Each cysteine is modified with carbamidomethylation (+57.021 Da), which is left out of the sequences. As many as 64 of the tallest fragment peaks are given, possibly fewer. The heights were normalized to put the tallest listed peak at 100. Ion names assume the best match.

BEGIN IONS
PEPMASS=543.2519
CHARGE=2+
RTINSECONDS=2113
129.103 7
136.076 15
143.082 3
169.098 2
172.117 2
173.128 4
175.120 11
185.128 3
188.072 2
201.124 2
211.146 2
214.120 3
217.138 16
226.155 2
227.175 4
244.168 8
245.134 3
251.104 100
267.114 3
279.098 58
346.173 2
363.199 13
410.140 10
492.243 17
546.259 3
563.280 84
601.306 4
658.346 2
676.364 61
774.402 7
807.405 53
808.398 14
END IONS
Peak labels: 136.08 -> Y immonium; 175.12 -> y1+; 185.13 -> internal IA; 217.14 -> internal MI-CO; 245.13 -> internal MI; 251.10 -> a2+; 279.10 -> b2+; 346.17 -> y3-NH3+; 363.20 -> y3+; 410.14 -> b3+; 492.24 -> y4+; 546.26 -> y5-NH3+; 563.28 -> y5+; 676.36 -> y6+; 807.41 -> y7+
ID: DYMIAESTR (very high, 99%)
Precursor mass error: +3.1 ppm
Share of listed intensity explained: 86%
Bond coverage: 6 of 8
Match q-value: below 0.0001
Taxon: Brucella abortus
Precursor neutral mass: 1084.489 Da
Stretches of unproven order: D1-Y2, S7-T8

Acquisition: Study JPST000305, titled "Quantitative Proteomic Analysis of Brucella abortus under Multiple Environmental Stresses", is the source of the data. Origin (species): Brucella abortus. Brucella abortus was exposed for 3 h to seven single stresses (serum, nutrient starvation, acid/heat/salt/osmotic, peroxide/nitric oxide, oxygen deficiency, iron limitation, polymyxin B) and a combined multi-stress, then compared with a control grown in tryptic soy broth. Label-free proteomics quantified the proteome changes, with two biological and two technical replicates per condition. Conditions of this sample: strain: 104-M; material: cells. The sample was digested using trypsin. Recorded on Q Exactive.